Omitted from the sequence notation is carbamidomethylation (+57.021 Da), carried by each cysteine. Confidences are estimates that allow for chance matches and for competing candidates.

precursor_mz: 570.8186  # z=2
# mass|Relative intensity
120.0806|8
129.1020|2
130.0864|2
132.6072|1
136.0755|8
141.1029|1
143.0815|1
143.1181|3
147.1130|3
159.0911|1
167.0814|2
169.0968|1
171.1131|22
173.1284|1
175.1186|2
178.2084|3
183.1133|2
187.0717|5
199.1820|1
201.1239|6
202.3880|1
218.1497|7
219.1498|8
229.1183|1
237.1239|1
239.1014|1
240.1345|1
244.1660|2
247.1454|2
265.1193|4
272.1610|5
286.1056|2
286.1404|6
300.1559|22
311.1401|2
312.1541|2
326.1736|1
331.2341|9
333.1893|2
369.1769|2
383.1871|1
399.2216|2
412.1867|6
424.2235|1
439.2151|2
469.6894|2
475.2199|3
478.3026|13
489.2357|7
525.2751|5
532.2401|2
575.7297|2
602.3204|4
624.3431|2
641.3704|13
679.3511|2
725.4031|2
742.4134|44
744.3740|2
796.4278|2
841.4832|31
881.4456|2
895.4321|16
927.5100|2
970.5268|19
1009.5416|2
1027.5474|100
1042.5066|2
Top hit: IGEVTYFLAK
Match probability: 0.99
Modifications: none
Elemental formula: C55H85N11O15
Theoretical neutral mass: 1139.6227 Da
Precursor error: -0.0 ppm
Cleavages seen: 9 of 9
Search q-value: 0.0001
Precursor neutral mass: 1139.623 Da
Order not fixed by the main ion series: none
Peak annotations:
m/z 120.08: F immonium
m/z 129.10: y1-H2O
m/z 130.09: y1-NH3
m/z 136.08: Y immonium
m/z 143.12: a2
m/z 147.11: y1
m/z 171.11: b2
m/z 187.07: internal GE
m/z 201.12: y2-NH3
m/z 218.15: y2
m/z 229.12: internal EV
m/z 237.12: internal TY-CO
m/z 265.12: internal TY
m/z 272.16: a3
m/z 286.14: internal GEV
m/z 300.16: b3
m/z 311.14: internal YF
m/z 331.23: y3
m/z 399.22: b4
m/z 412.19: internal TYF
m/z 424.22: internal YFL
m/z 478.30: y4
m/z 525.28: internal TYFL
m/z 624.34: y5-NH3
m/z 641.37: y5
m/z 742.41: y6
m/z 841.48: y7
m/z 970.53: y8
m/z 1009.54: y9-H2O
m/z 1027.55: y9

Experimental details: The study covers Spodoptera frugiperda and Trichoplusia ni. Digestion of the proteins employed trypsin. Where isotope peaks gave a fragment's charge, it was converted to its singly charged m/z.